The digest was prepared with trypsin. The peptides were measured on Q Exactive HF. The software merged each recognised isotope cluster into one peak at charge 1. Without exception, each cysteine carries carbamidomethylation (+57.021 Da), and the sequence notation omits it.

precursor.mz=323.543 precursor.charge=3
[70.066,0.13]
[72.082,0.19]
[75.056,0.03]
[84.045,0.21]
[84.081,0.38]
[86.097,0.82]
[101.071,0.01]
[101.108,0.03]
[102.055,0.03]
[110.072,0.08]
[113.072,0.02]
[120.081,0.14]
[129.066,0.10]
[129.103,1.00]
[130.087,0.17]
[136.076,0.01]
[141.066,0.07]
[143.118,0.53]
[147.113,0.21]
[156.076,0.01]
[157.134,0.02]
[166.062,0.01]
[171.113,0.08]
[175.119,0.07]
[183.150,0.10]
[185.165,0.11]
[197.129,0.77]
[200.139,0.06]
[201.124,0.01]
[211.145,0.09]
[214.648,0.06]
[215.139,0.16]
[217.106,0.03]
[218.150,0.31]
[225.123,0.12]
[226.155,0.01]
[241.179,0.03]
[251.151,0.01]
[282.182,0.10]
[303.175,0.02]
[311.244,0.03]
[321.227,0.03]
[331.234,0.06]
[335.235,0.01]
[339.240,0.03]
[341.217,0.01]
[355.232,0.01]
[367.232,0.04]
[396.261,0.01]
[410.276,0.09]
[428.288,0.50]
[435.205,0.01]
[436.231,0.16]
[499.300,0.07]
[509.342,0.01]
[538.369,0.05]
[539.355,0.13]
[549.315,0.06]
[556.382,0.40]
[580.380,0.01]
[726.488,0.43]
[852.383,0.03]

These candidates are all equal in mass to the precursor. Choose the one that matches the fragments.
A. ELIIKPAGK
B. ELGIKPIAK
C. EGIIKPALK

Selected: B, ELGIKPIAK. b and y ion matches: 2 for A, 8 for B and 6 for C.

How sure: confident, 99%
Ions assigned:
- 70.066: immonium P
- 84.045: immonium E-H2O
- 84.081: immonium K-NH3
- 86.097: immonium L/I
- 101.108: immonium K
- 102.055: a1+
- 129.103: y1-H2O+
- 130.087: y1-NH3+
- 143.118: internal-LG-CO
- 147.113: y1+
- 171.113: internal-LG
- 183.150: internal-PI-CO
- 200.139: y2-H2O+
- 201.124: y2-NH3+
- 211.145: internal-PI
- 214.648: y4++
- 215.139: a2+
- 218.150: y2+
- 225.123: b2-H2O+
- 226.155: internal-KP
- 282.182: internal-PIA
- 331.234: y3+
- 335.235: y6++
- 339.240: internal-IKP
- 355.232: y7-NH3++
- 367.232: b7-H2O++
- 396.261: internal-GIKP
- 410.276: y4-H2O+
- 428.288: y4+
- 539.355: y5-NH3+
- 556.382: y5+
- 726.488: y7+